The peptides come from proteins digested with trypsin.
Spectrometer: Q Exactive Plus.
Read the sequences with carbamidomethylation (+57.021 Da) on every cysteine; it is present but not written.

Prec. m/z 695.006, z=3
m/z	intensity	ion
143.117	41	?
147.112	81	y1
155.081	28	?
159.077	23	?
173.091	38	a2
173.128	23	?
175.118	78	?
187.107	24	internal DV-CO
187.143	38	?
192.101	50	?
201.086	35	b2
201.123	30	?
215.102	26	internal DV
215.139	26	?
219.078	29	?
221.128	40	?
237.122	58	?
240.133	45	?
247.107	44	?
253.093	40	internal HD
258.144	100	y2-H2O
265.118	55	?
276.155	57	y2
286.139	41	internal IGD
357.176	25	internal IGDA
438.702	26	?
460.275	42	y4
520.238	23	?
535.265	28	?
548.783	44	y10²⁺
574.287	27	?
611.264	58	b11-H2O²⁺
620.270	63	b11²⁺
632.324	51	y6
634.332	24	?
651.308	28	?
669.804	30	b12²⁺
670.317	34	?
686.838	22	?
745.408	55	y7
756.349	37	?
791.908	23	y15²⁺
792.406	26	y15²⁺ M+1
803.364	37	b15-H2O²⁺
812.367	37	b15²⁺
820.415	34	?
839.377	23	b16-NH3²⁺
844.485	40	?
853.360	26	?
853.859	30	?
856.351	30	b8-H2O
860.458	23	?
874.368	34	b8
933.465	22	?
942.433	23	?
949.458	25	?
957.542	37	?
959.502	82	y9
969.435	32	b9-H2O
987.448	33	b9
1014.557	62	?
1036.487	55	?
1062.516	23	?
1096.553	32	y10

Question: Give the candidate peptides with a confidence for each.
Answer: {"EAYHSNTALHDVIGDAIEK": "confident"}

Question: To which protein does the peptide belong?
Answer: Delta-1-pyrroline-5-carboxylate synthase (P5CS, B7GBH2), residues 460 to 478.

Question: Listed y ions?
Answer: y1, y2, y4, y6, y7, y9, y10 and y15.

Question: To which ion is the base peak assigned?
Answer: The ion observed at m/z 258.144 is y2-H2O. It represents the last 2 residues (EK), charge 1+ after loss of water.

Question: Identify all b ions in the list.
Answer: b2, b8, b9, b11, b12 and b15.